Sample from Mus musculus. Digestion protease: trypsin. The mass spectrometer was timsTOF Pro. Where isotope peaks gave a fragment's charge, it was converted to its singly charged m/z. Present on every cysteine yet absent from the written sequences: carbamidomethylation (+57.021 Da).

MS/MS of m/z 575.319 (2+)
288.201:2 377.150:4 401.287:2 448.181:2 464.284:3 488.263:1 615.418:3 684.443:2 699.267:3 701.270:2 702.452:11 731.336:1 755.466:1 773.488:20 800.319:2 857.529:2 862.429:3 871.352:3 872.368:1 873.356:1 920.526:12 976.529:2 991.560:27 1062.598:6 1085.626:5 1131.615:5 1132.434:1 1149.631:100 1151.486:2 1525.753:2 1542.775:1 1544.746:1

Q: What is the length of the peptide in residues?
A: Residue count: 10.

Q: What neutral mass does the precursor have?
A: It is 1148.623 Da, since (m/z − 1.00728) × 2 gives that value.

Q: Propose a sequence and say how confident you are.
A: SAAM[Oxidation]ASK[hydroxyisobutyryl]IIR (confidence 0.90)

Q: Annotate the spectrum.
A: 288.201: y2, 377.150: b4, 401.287: y3, 448.181: b5, 488.263: b9^2+, 615.418: y4, 684.443: y5-H2O, 702.452: y5, 731.336: b7-H2O, 773.488: y6, 862.429: b8, 920.526: y7, 991.560: y8, 1062.598: y9, 1149.631: prec

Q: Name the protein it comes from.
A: UDP-glucuronosyltransferase 3A2 (Ugt3a2, Q8JZZ0), residues 435 to 444.

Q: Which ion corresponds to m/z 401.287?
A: m/z 401.287 is assigned as y3, that is, the last 3 residues (IIR), charge 1+.

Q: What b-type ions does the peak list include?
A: b4, b5, b8 and b9.

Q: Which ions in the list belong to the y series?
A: y2, y3, y4, y5, y6, y7, y8 and y9.